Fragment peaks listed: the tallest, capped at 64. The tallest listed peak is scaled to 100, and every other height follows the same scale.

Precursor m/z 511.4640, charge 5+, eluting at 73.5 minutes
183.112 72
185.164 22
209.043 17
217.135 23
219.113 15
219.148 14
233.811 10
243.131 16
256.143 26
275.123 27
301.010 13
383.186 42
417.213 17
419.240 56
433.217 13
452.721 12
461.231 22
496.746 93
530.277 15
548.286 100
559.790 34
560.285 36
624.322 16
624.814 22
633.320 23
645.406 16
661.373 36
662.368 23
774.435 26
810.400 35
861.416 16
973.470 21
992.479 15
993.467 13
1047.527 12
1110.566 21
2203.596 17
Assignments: 1047.53 [y9] | 559.79 [y10²⁺ +A] | 633.32 [y11²⁺ +F] | 452.72 [b8²⁺] | 275.12 [y2-H2O] | 624.32 [y11-H2O²⁺] | 624.81 [y11-NH3²⁺] | 973.47 [b9-H2O]
Best match: NFLHGYTASLAIFAERPTGTIHH, probability 60%
Observed mass: 2552.284 Da

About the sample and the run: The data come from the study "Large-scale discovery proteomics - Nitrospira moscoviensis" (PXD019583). Origin (species): Nitrospira moscoviensis. Conditions of this sample: run type: fraction series; strain: M-1; genome: NZ_CP011801.1; material: cells; medium: NOB mineral salts medium with nitrite; setting: membrane bioreactor, steady state; extract: soluble protein fraction, high pH reversed-phase fractionated; fraction: high pH fraction 8. Proteins were proteolysed with trypsin. MS/MS acquired on Q Exactive.